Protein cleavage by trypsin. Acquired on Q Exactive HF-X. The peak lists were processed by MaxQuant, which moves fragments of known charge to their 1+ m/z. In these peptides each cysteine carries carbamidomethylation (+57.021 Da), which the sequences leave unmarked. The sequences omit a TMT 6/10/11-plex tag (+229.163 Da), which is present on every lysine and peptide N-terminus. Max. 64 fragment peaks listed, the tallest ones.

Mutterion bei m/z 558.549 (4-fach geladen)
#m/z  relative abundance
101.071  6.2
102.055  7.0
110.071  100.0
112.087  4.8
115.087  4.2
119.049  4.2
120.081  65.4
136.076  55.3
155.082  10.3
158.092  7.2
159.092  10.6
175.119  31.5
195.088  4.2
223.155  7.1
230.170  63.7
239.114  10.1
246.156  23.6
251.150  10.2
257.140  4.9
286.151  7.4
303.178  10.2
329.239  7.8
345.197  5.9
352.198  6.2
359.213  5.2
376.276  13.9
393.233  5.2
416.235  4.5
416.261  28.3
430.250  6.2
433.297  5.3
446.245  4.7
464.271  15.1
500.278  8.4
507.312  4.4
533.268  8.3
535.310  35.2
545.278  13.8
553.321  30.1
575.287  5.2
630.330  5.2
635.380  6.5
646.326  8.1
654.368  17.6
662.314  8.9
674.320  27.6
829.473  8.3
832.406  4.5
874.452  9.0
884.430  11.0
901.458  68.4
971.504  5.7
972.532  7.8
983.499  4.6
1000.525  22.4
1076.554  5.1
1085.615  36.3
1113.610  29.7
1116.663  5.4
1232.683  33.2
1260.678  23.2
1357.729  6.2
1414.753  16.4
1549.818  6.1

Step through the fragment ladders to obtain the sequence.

From precursor m/z 558.549 and charge 4+, the neutral mass comes to 2230.167 Da.

For the y series, read from the C-terminus and start from water plus a proton (19.018):
y1 175.119: +156.101 = R
y2 303.178: +128.059 = Q
y3 416.261: +113.083 = L/I
y4 553.321: +137.060 = H
y5 654.368: +101.047 = T
y7 874.452: +220.084 = a gap, perhaps G + Y
y8 971.504: +97.052 = P
Intact peptide (MH+) less the final y ion: 1259.67 = a gap (residues unknown)

Beginning at a proton (1.007), read the b ions from the N-terminus:
b2 430.250: +429.243 = a gap, perhaps A + E, after taking off the terminal +229.16
b4 630.330: +200.080 = a gap, perhaps A + E
b6 901.458: +271.128 = a gap, perhaps D + R
b7 1000.525: +99.067 = V
b8 1113.610: +113.085 = L/I
b9 1260.678: +147.068 = F
b10 1357.729: +97.051 = P
b11 1414.753: +57.024 = G

Given the precursor mass, the b ion at 1414.753 and the y ion at 654.368 break bonds that are 163.06 apart: Y

That gives [429.243][200.080][271.128]VLFPGYTHLQR; these steps do not settle the rest. L is written for L/I.

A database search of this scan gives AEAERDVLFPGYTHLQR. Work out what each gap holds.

429.243: (+229.16)-AE, 429.243 by calculation
200.080: AE, 200.080 by calculation
271.128: RD, 271.128 by calculation
Whole peptide: calculated 2230.170 Da, measured 2230.167.

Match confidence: almost certain, 99%
What each peak is:
| m/z | ion |
|---|---|
| 175.119 | y1 |
| 303.178 | y2 |
| 416.261 | y3 |
| 553.321 | y4 |
| 654.368 | y5 |
| 874.452 | y7 |
| 971.504 | y8 |
| 430.250 | b2 |
| 630.330 | b4 |
| 901.458 | b6 |
| 1000.525 | b7 |
| 1113.610 | b8 |
| 1260.678 | b9 |
| 1357.729 | b10 |
| 1414.753 | b11 |
| 158.092 | y1-17 |
| 286.151 | y2-17 |
| 535.310 | y4-18 |
| 884.430 | b6-17 |
| 983.499 | b7-17 |
| 972.532 | a7 |
| 1085.615 | a8 |
| 1232.683 | a9 |
| 155.082 | int PG |
| 223.155 | int HL-28 |
| 239.114 | int TH |
| 251.150 | int HL |
| 352.198 | int THL |
| 101.071 | immonium Q |
| 102.055 | immonium E |
| 110.071 | immonium H |
| 112.087 | immonium R-17 |
| 120.081 | immonium F |
| 136.076 | immonium Y |
| 230.170 | whole tag |